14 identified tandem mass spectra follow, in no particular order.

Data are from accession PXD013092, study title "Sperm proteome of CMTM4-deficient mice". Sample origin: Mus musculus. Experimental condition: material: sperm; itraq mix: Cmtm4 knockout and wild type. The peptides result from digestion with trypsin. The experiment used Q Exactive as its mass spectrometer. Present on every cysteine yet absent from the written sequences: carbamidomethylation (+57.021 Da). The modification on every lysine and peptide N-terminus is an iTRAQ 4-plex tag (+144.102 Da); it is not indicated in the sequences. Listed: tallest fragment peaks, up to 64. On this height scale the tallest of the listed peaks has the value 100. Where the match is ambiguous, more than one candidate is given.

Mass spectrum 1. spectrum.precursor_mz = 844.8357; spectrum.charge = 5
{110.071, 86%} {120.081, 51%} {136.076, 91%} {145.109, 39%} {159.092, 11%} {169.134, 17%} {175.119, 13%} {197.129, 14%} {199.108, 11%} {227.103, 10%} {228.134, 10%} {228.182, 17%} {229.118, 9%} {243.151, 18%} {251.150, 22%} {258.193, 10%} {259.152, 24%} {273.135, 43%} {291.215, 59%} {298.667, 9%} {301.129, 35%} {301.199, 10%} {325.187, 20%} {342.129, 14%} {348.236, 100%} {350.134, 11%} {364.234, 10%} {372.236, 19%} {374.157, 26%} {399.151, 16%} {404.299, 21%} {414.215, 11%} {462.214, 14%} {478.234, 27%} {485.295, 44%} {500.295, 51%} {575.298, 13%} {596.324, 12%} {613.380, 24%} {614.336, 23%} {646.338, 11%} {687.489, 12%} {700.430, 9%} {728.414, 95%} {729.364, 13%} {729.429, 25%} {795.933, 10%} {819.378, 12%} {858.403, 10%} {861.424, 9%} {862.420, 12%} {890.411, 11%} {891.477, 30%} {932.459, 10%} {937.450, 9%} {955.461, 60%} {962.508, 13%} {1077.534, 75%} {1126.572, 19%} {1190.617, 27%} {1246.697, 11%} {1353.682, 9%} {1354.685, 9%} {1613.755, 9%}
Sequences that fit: {"NLQLDYADLYLIHYPVQMKPGEDLFPEDEHGK": 0.99}
Molecular formula: C185[13C]9H291N44[15N]3O56S
Share of listed intensity explained: 76%
Stretches of unproven order: D5-Y6, L11-K19, P20-F25
Fragment annotation: 110.071 imm. H, 120.081 imm. F, 136.076 imm. Y, 145.109 cleaved tag, 169.134 int(PV-CO), 197.129 int(PV), 199.108 int(PE-CO), 227.103 int(PE), 228.134 int(VQ), 229.118 int(LD), 243.151 y3^2, 251.150 int(IH), 259.152 b1, 273.135 int(HY-CO), 291.215 y1, 298.667 y4-H2O^2, 301.129 int(HY), 325.187 int(PVQ), 342.129 int(PED), 348.236 y2, 350.134 int(DYA), 364.234 int(LIH), 372.236 b2, 399.151 int(PGED), 414.215 int(IHY), 478.234 y7^2, 485.295 y3, 500.295 b3, 596.324 y4-H2O, 613.380 b4, 614.336 y4, 729.364 y5, 858.403 y6, 891.477 b6, 937.450 y7-H2O, 955.461 y7, 962.508 b7, 1077.534 b8, 1190.617 b9, 1353.682 b10, 1354.685 b10 M+1, 1613.755 y13

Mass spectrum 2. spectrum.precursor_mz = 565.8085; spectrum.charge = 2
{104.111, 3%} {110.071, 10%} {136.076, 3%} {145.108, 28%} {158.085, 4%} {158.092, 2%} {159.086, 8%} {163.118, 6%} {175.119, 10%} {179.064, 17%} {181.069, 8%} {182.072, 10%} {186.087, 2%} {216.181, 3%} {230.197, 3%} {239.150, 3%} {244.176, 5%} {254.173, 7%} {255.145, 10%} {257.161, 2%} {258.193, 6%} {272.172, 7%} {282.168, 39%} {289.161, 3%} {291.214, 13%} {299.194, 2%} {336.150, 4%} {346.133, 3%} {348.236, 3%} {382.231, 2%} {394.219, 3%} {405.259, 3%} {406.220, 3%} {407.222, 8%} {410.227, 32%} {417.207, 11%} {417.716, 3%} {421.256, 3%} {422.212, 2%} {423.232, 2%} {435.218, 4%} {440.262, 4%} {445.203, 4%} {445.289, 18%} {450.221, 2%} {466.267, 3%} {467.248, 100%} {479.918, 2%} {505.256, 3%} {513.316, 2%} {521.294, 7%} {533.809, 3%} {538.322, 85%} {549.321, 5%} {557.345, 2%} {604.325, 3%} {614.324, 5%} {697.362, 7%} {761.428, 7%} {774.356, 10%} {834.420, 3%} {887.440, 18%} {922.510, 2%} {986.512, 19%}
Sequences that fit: {"VLCSSPAPR": 0.90}
Molecular formula: C45[13C]3H83N14[15N]O14S
Share of listed intensity explained: 18%
Stretches of unproven order: P6-A7
Fragment annotation: 145.108 cleaved tag, 158.092 y1-NH3, 175.119 y1, 216.181 a1, 244.176 b1, 255.145 y2-NH3, 272.172 y2, 423.232 y4-NH3, 435.218 y8-H2O^2, 440.262 y4, 604.325 b4, 614.324 y6, 774.356 y7, 887.440 y8

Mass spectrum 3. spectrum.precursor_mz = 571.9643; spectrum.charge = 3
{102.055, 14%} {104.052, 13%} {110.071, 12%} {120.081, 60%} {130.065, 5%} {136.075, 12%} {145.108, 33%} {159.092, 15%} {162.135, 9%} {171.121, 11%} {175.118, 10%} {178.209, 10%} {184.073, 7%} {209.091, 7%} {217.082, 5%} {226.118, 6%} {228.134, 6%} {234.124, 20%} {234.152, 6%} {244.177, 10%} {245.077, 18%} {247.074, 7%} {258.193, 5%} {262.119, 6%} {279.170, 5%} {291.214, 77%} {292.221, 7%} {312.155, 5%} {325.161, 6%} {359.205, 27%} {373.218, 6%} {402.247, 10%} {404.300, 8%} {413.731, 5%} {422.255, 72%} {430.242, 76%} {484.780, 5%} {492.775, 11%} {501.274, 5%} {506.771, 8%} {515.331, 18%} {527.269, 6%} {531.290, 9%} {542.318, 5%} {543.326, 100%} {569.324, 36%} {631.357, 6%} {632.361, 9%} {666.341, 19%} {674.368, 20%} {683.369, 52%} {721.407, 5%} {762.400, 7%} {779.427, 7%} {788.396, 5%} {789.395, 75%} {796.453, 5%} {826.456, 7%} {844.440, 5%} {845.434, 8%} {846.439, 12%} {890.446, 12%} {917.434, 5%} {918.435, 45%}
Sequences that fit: {"VDALMDEINFMK": 0.99}
Molecular formula: C70[13C]6H124N16[15N]2O22S2
Share of listed intensity explained: 75%
Stretches of unproven order: none
Fragment annotation: 102.055 imm. E, 104.052 imm. M, 120.081 imm. F, 145.108 cleaved tag, 217.082 int(DE-CO), 228.134 int(IN), 234.124 int(NF-CO), 244.177 b1, 245.077 int(DE), 247.074 int(MD), 262.119 int(NF), 291.214 y1, 359.205 b2, 402.247 a3, 422.255 y2, 430.242 b3, 515.331 a4, 543.326 b4, 569.324 y3, 666.341 y4-NH3, 674.368 b5, 683.369 y4, 779.427 y5-NH3, 789.395 b6, 796.453 y5, 890.446 a7, 918.435 b7

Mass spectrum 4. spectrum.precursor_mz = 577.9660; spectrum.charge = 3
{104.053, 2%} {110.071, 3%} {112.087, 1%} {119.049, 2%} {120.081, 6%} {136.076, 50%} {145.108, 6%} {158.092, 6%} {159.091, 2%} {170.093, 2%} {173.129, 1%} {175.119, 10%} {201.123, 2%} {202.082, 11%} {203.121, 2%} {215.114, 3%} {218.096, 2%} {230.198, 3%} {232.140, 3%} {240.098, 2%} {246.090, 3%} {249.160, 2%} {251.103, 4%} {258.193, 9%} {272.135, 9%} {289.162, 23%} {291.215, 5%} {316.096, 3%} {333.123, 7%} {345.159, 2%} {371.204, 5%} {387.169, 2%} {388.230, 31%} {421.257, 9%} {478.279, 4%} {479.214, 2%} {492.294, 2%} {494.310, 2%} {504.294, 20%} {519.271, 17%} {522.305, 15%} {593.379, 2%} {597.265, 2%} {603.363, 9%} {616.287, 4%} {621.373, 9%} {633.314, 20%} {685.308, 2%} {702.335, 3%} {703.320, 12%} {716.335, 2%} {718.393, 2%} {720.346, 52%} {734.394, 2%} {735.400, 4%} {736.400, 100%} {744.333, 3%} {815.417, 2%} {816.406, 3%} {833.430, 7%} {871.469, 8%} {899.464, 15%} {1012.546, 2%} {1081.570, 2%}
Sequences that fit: {"LYTVDYLSNMVGGR": 0.99}
Molecular formula: C74[13C]3H122N19[15N]O23S
Share of listed intensity explained: 90%
Stretches of unproven order: none
Fragment annotation: 104.053 imm. M, 112.087 imm. R-NH3, 136.076 imm. Y, 145.108 cleaved tag, 158.092 y1-NH3, 173.129 int(TV-CO), 175.119 y1, 201.123 int(TV), 202.082 int(SN), 215.114 y2-NH3, 218.096 int(NM-CO), 230.198 a1, 232.140 y2, 246.090 int(NM), 258.193 b1, 272.135 y3-NH3, 289.162 y3, 333.123 int(SNM), 345.159 int(NMV), 371.204 y4-NH3, 388.230 y4, 421.257 b2, 479.214 int(YTVD), 494.310 a3, 504.294 b3-H2O, 519.271 y5, 522.305 b3, 593.379 a4, 603.363 b4-H2O, 616.287 y6-NH3, 621.373 b4, 633.314 y6, 702.335 y7-H2O, 703.320 y7-NH3, 718.393 b5-H2O, 720.346 y7, 736.400 b5, 815.417 y8-H2O, 816.406 y8-NH3, 833.430 y8, 871.469 a6, 899.464 b6, 1012.546 b7, 1081.570 b8-H2O

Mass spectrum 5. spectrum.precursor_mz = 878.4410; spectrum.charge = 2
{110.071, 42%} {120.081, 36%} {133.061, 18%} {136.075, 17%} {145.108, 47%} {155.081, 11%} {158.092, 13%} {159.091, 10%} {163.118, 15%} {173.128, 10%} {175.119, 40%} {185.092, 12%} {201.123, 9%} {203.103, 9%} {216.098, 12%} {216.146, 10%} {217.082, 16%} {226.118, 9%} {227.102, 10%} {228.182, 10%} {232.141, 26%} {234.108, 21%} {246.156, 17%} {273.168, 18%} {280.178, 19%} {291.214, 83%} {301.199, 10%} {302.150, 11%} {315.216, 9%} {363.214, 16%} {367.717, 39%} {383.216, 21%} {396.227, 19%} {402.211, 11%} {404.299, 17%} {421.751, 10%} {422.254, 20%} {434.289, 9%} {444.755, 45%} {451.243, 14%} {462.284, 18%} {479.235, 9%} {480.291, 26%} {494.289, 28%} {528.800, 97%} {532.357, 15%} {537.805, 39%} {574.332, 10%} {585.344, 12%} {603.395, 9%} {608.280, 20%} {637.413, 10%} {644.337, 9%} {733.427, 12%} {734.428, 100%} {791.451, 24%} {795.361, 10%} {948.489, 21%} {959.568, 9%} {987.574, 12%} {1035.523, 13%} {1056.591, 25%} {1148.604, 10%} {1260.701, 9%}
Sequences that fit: {"NGYELSPTAAANFTR": 0.90}
Molecular formula: C74[13C]3H118N21[15N]O25
Share of listed intensity explained: 18%
Stretches of unproven order: N1-Y3, P7-T14
Fragment annotation: 120.081 imm. F, 136.075 imm. Y, 145.108 cleaved tag, 158.092 y1-NH3, 175.119 y1, 451.243 a3, 479.235 b3, 608.280 b4, 948.489 y9, 1035.523 y10, 1148.604 y11

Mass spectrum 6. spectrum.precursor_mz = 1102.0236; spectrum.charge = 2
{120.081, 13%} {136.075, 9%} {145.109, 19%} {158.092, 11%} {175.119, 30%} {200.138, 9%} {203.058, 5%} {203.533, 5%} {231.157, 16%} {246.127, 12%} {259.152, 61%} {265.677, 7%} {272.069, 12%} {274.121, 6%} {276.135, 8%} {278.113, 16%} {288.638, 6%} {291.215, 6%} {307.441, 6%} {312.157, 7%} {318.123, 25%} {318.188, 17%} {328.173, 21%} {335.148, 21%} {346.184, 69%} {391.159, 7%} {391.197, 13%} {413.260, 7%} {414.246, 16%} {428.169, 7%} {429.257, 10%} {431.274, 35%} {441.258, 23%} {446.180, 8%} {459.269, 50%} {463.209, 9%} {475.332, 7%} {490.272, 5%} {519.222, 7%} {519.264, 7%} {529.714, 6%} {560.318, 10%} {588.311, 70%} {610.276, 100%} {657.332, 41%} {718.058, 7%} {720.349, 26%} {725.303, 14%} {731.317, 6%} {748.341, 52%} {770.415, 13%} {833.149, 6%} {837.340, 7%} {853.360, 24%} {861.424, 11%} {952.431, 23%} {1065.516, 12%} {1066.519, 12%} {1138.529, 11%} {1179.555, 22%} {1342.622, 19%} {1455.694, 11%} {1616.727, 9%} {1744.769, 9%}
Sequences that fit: {"NSIECIYNLVQDFQCR": 0.99}
Molecular formula: C91[13C]3H147N26[15N]O30S2
Share of listed intensity explained: 82%
Stretches of unproven order: none
Fragment annotation: 120.081 imm. F, 136.075 imm. Y, 145.109 cleaved tag, 158.092 y1-NH3, 175.119 y1, 231.157 a1, 246.127 int(CI-CO), 259.152 b1, 274.121 int(CI), 276.135 int(FQ), 278.113 int(YN), 318.123 y2-NH3, 318.188 a2, 328.173 b2-H2O, 335.148 y2, 346.184 b2, 391.159 int(QDF), 391.197 int(IYN), 431.274 a3, 441.258 b3-H2O, 446.180 y3-NH3, 459.269 b3, 463.209 y3, 519.222 int(QDFQ), 560.318 a4, 588.311 b4, 610.276 y4, 720.349 a5, 725.303 y5, 731.317 b5-NH3, 748.341 b5, 853.360 y6, 861.424 b6, 952.431 y7, 1065.516 y8, 1066.519 y8 M+1, 1138.529 b8, 1179.555 y9, 1342.622 y10, 1455.694 y11, 1744.769 y13

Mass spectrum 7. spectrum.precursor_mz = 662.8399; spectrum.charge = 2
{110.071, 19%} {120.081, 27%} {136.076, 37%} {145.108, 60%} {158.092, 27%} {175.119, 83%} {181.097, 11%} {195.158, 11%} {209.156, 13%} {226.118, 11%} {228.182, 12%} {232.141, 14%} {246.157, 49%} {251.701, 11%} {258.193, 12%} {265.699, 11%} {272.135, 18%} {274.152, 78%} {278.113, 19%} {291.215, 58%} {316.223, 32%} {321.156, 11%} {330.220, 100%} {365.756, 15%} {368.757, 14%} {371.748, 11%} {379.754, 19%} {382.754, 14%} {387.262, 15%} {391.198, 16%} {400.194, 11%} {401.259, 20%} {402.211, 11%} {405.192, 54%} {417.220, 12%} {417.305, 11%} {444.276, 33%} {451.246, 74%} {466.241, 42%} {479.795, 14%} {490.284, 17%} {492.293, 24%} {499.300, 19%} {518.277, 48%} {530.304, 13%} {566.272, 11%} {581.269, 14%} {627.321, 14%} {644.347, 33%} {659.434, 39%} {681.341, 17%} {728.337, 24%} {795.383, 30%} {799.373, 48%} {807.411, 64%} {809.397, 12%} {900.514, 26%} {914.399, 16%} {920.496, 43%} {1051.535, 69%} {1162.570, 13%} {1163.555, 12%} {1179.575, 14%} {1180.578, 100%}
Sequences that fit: {"EMLYNLQNR": 0.99}
Molecular formula: C54[13C]3H93N16[15N]O17S
Share of listed intensity explained: 43%
Stretches of unproven order: Q7-N8
Fragment annotation: 136.076 imm. Y, 145.108 cleaved tag, 158.092 y1-NH3, 175.119 y1, 246.157 a1, 272.135 y2-NH3, 274.152 b1, 391.198 int(LYN), 400.194 y3-NH3, 405.192 b2, 417.220 y3, 490.284 a3, 518.277 b3, 530.304 y4, 627.321 y5-NH3, 644.347 y5, 681.341 b4, 795.383 b5, 807.411 y6, 920.496 y7, 1051.535 y8

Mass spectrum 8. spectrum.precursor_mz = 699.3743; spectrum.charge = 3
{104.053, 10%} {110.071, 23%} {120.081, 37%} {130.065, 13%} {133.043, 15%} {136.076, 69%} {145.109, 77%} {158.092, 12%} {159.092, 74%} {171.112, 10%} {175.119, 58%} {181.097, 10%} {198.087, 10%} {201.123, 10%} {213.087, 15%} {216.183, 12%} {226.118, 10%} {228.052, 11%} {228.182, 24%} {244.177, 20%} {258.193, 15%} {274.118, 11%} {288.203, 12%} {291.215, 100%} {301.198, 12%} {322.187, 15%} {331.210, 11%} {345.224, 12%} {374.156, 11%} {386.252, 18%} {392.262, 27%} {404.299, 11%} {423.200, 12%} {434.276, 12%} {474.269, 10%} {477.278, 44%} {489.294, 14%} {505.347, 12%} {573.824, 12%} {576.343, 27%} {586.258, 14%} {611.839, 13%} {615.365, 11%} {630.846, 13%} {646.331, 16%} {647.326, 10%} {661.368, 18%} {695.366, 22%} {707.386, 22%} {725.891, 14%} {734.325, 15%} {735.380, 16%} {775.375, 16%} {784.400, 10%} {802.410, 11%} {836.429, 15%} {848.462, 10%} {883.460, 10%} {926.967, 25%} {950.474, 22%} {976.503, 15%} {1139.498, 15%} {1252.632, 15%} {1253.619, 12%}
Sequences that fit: {"VSWEEVKNEMVGEK": 0.99}
Molecular formula: C84[13C]9H150N21[15N]3O28S
Share of listed intensity explained: 49%
Stretches of unproven order: W3-E4, G12-E13
Fragment annotation: 104.053 imm. M, 145.109 cleaved tag, 159.092 imm. W, 216.183 a1, 244.177 b1, 274.118 int(SW), 291.215 y1, 331.210 b2, 477.278 y3, 489.294 a3, 573.824 b7^2, 576.343 y4, 611.839 y8^2, 630.846 b8^2, 646.331 b4, 647.326 int(KNEM), 661.368 y9^2, 695.366 b9^2, 707.386 y5, 725.891 y10^2, 775.375 b5, 836.429 y6, 883.460 y12^2, 926.967 y13^2, 950.474 y7

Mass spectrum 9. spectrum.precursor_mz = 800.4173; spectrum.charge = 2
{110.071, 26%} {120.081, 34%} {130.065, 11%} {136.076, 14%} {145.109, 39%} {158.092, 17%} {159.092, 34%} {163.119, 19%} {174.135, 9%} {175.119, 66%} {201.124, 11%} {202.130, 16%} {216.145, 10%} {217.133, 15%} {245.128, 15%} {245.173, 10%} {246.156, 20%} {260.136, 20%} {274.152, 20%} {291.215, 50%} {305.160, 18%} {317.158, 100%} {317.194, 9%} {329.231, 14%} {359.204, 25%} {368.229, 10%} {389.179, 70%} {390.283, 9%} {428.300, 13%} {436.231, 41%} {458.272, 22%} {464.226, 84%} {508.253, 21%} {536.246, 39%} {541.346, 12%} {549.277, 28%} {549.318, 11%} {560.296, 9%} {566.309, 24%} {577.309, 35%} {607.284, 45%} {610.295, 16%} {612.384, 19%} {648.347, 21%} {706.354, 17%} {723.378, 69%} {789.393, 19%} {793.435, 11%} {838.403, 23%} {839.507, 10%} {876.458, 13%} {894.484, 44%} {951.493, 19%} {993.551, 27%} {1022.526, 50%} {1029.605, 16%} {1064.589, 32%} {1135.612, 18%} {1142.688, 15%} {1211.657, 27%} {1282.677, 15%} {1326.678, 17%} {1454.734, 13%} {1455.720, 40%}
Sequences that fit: {"EDFAVTVQPFFR": 0.99}
Molecular formula: C73[13C]3H110N17[15N]O20
Share of listed intensity explained: 39%
Stretches of unproven order: V7-Q8, P9-F11
Fragment annotation: 120.081 imm. F, 145.109 cleaved tag, 158.092 y1-NH3, 175.119 y1, 246.156 a1, 274.152 b1, 305.160 y2-NH3, 389.179 b2, 508.253 a3, 536.246 b3, 549.277 y4-NH3, 566.309 y4, 607.284 b4, 706.354 b5, 789.393 b6-H2O, 793.435 y6, 894.484 y7, 993.551 y8, 1064.589 y9, 1211.657 y10, 1326.678 y11

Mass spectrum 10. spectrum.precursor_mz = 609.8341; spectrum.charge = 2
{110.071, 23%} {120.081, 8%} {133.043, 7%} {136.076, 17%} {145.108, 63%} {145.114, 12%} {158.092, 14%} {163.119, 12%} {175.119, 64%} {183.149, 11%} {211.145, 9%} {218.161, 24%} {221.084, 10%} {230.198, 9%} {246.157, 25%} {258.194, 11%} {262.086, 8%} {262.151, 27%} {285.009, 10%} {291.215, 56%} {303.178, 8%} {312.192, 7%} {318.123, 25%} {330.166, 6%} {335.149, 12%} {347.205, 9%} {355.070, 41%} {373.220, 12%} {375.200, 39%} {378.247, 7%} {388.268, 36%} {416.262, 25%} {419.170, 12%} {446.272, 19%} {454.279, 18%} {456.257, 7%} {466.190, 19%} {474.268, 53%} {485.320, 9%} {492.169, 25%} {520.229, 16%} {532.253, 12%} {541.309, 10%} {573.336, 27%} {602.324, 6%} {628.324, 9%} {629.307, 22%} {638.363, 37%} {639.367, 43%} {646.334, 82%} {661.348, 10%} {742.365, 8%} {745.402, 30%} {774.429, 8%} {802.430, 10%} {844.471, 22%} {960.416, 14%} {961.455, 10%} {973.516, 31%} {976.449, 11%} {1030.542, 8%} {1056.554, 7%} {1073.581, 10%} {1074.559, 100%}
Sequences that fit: {"TEVVPLTCR": 0.99}
Molecular formula: C49[13C]3H91N14[15N]O16S
Share of listed intensity explained: 46%
Stretches of unproven order: P5-T7
Fragment annotation: 133.043 imm. C(cam), 145.108 cleaved tag, 158.092 y1-NH3, 175.119 y1, 218.161 a1, 246.157 b1, 312.192 int(PLT), 318.123 y2-NH3, 335.149 y2, 347.205 a2, 375.200 b2, 419.170 y3-NH3, 446.272 a3, 456.257 b3-H2O, 474.268 b3, 532.253 y4-NH3, 573.336 b4, 628.324 y5-H2O, 629.307 y5-NH3, 646.334 y5, 745.402 y6, 844.471 y7, 973.516 y8

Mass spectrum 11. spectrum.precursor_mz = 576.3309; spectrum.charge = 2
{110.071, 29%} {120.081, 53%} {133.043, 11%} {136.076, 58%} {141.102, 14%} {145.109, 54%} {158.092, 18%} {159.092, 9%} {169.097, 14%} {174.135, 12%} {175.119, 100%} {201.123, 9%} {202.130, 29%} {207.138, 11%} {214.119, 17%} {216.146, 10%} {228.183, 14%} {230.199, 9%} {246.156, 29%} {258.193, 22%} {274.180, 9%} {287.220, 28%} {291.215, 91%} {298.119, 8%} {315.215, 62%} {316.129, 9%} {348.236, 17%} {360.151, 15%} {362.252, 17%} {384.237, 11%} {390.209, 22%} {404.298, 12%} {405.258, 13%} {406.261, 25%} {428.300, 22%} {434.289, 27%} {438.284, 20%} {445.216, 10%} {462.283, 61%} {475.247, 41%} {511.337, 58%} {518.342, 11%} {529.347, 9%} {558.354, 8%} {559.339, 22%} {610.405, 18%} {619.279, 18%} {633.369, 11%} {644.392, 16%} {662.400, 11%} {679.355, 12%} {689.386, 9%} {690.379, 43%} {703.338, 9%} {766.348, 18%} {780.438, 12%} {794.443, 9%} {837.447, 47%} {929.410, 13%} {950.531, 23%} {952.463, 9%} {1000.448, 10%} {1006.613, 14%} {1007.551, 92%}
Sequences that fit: {"GLFISISDR": 0.99}
Molecular formula: C49[13C]3H86N13[15N]O15
Share of listed intensity explained: 39%
Stretches of unproven order: I4-S5, I6-D8
Fragment annotation: 120.081 imm. F, 145.109 cleaved tag, 158.092 y1-NH3, 174.135 a1, 175.119 y1, 202.130 b1, 287.220 a2, 315.215 b2, 360.151 y3-NH3, 434.289 a3, 462.283 b3, 644.392 b5-H2O, 662.400 b5, 690.379 y6, 837.447 y7, 950.531 y8

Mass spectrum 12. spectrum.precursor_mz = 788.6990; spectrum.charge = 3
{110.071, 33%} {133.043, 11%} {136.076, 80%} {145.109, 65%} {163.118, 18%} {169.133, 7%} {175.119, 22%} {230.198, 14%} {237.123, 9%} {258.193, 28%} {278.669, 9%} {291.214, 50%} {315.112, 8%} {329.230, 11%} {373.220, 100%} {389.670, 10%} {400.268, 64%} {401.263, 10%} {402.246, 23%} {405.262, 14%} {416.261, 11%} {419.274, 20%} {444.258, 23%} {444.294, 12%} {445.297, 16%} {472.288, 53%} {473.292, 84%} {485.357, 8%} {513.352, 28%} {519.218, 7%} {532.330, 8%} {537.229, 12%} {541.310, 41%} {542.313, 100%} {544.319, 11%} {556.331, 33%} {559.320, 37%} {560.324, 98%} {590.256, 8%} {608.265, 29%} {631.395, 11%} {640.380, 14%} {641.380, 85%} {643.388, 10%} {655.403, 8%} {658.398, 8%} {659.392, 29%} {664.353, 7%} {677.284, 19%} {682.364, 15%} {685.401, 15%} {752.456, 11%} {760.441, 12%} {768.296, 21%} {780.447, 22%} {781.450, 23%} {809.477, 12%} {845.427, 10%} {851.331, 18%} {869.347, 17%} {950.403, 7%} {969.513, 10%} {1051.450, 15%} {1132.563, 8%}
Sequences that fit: {"MCTACTVTYYCGPVHQK": 0.99}
Molecular formula: C95[13C]6H158N26[15N]2O29S4
Share of listed intensity explained: 32%
Stretches of unproven order: M1-T3, V7-Y9
Fragment annotation: 110.071 imm. H, 133.043 imm. C(cam), 136.076 imm. Y, 145.109 cleaved tag, 278.669 y3^2, 291.214 y1, 315.112 int(CGP), 401.263 y2-H2O, 402.246 y2-NH3, 419.274 y2, 519.218 b3-H2O, 537.229 b3, 556.331 y3, 590.256 b4-H2O, 608.265 b4, 655.403 y4, 752.456 y5, 768.296 b5, 809.477 y6, 851.331 b6-H2O, 869.347 b6, 950.403 b7-H2O, 969.513 y7, 1051.450 b8-H2O, 1132.563 y8

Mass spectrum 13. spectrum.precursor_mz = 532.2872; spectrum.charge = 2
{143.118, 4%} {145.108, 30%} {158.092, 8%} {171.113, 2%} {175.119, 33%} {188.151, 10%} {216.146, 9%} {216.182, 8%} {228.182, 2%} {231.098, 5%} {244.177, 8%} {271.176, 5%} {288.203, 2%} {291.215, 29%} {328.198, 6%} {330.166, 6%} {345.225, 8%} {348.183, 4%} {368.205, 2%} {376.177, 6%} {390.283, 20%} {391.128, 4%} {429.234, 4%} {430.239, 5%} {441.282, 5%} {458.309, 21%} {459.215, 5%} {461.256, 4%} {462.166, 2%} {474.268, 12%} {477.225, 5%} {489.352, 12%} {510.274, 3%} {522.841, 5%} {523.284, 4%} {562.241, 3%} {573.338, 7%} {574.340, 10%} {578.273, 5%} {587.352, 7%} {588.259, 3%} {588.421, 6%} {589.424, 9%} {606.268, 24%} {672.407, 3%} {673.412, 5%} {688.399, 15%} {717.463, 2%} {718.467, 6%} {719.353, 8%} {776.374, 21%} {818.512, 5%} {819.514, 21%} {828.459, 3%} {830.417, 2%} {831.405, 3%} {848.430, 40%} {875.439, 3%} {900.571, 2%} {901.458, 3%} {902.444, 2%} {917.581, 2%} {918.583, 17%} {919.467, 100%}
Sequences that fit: {"ACTELGIR": 0.99}
Molecular formula: C41[13C]3H78N13[15N]O14S
Share of listed intensity explained: 48%
Stretches of unproven order: none
Fragment annotation: 143.118 int(LG-CO), 145.108 cleaved tag, 158.092 y1-NH3, 171.113 int(LG), 175.119 y1, 188.151 a1, 216.146 b1, 231.098 int(TE), 271.176 y2-NH3, 288.203 y2, 328.198 y3-NH3, 345.225 y3, 348.183 a2, 376.177 b2, 391.128 int(CTE), 441.282 y4-NH3, 458.309 y4, 459.215 b3-H2O, 477.225 b3, 523.284 p-H2O^2, 578.273 a4, 587.352 y5, 588.259 b4-H2O, 606.268 b4, 688.399 y6, 719.353 b5, 776.374 b6, 830.417 y7-H2O, 831.405 y7-NH3, 848.430 y7

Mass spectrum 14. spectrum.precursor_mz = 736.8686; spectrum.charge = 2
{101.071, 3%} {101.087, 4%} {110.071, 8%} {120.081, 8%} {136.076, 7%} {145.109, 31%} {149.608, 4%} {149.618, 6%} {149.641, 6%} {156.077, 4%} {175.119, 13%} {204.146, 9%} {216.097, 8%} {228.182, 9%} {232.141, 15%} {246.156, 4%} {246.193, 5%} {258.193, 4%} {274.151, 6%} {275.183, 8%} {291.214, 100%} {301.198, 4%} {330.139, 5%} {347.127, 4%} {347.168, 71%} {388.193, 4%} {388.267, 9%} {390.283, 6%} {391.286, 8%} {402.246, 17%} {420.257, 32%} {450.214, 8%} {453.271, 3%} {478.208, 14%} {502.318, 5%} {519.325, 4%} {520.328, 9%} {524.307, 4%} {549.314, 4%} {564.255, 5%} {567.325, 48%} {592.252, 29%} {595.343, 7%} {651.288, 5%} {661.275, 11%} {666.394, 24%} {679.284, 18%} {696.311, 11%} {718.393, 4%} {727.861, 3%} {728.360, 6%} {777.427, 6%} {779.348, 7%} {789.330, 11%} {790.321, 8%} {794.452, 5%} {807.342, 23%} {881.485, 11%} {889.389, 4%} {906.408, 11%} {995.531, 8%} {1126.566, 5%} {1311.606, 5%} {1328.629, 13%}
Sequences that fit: {"SDMNSQVFEK": 0.99}
Molecular formula: C57[13C]6H101N15[15N]2O21S
Share of listed intensity explained: 75%
Stretches of unproven order: none
Fragment annotation: 101.071 imm. Q, 120.081 imm. F, 145.109 cleaved tag, 204.146 a1, 216.097 int(SQ), 232.141 b1, 291.214 y1, 330.139 int(NSQ), 347.168 b2, 402.246 y2-H2O, 420.257 y2, 450.214 a3, 478.208 b3, 549.314 y3-H2O, 564.255 a4, 567.325 y3, 592.252 b4, 651.288 a5, 661.275 b5-H2O, 666.394 y4, 679.284 b5, 727.861 p-H2O^2, 728.360 p-NH3^2, 777.427 y5-NH3, 779.348 a6, 789.330 b6-H2O, 790.321 b6-NH3, 794.452 y5, 807.342 b6, 881.485 y6, 889.389 b7-NH3, 906.408 b7, 995.531 y7, 1126.566 y8